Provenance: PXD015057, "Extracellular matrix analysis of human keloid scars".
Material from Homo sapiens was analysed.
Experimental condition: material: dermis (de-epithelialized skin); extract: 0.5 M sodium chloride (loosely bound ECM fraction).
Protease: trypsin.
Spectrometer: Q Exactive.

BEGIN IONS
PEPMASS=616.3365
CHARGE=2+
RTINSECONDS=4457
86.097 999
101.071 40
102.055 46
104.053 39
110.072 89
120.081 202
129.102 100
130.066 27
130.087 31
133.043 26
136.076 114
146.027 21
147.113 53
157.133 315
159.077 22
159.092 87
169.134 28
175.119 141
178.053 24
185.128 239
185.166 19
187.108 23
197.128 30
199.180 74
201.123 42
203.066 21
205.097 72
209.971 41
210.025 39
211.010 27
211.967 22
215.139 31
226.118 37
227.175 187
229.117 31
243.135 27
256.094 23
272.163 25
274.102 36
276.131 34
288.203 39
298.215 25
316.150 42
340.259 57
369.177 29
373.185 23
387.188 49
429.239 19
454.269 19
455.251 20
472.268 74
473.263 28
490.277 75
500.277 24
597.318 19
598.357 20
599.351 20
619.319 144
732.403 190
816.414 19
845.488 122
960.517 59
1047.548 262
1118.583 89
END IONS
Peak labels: imm. L/I at 86.097, imm. E at 102.055, a2 at 157.133, internal AS at 159.077, imm. W at 159.092, y1 at 175.119, b2 at 185.128, internal LL-CO at 199.180, internal DL-CO at 201.123, internal SD at 203.066, internal LE-CO at 215.139, internal LL at 227.175, internal DL at 229.117, internal LE at 243.135, internal ASD-H2O at 256.094, b3 at 272.163, internal ASD at 274.102, y2 at 288.203, internal SDL at 316.150, b4-H2O at 369.177, b4 at 387.188, y3-H2O at 472.268, y3 at 490.277, b5 at 500.277, y4 at 619.319, y5 at 732.403, y6 at 845.488, y7 at 960.517, y8 at 1047.548, y9 at 1118.583
Shortlist:
1) LASDLLEW[+15.9949]IR, good
Modifications: oxidation on W8
Molecular formula: C56H90N14O17
Monoisotopic mass: 1230.6608 Da
Share of listed intensity explained: 72%
Measured neutral mass: 1230.658 Da